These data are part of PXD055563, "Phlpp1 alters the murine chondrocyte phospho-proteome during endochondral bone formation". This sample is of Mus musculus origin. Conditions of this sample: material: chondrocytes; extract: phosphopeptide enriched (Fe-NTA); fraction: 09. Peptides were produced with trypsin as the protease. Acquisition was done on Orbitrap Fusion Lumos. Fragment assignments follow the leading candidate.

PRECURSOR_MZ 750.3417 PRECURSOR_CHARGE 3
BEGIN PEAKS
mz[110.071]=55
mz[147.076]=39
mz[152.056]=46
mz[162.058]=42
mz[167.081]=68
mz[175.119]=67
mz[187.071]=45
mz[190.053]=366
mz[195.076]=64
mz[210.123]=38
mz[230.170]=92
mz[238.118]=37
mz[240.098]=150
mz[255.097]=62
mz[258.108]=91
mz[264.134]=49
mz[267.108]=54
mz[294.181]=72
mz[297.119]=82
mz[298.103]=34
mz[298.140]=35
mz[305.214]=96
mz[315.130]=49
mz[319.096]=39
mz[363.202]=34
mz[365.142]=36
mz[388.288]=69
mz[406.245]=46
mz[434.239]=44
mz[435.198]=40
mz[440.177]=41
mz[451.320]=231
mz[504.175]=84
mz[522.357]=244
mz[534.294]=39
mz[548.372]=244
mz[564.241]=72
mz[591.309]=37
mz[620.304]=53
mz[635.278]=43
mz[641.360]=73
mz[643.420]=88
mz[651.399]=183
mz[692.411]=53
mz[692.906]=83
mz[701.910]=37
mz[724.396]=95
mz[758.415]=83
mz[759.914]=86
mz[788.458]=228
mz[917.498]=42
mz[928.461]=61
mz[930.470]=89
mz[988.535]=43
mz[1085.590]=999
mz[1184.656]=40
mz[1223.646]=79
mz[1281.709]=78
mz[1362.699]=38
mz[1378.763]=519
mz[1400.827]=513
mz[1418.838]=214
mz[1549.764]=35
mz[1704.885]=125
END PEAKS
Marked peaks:
- 451.320: y1 +K[+304.2071]
- 522.357: y2 +A
- 651.399: y3 +E
- 788.458: y4 +H
- 917.498: y5 +E
- 988.535: y6 +A
- 1085.590: y7 +P
- 1184.656: y8 +V
- 1281.709: y9 +P
- 641.360: y9^2
- 1378.763: y10 +P
- 190.053: b1 +[+42.0106]-M[+15.9949]
- 319.096: b2 +E
- 504.175: b4 +QG
- 534.294: y7-H2O^2
- 724.396: y11-H3PO4^2
- 759.914: y12-H3PO4^2
- 1704.885: y14-H3PO4
- 255.097: b2-CH4SO
- 440.177: b4-CH4SO
- 162.058: a1
- 187.071: GE internal
- 240.098: EQ-H2O internal
- 258.108: EQ internal
- 267.108: EH internal
- 294.181: PPV internal
- 297.119: EQG-H2O internal
- 298.140: PAE internal
- 315.130: EQG internal
- 435.198: PAEH internal
- 564.241: PAEHE internal
- 591.309: PPVPAE internal
- 635.278: PAEHEA internal
- 110.071: imm H
- 305.214: whole tag
Likeliest peptide: [+42.0106]-M[+15.9949]EQGEAS[+79.9663]PPVPAEHEAK[+304.2071] (firm)
Mods: acetylation on the N-terminus, oxidation on M1, phosphorylation on S7 and a TMTpro tag on K17; Matched intensity: 65%; Bonds covered: 13 of 16; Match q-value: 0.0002; Precursor neutral mass: 2248.003 Da; Residues whose order the peaks leave open: Q3-G4, E5-S7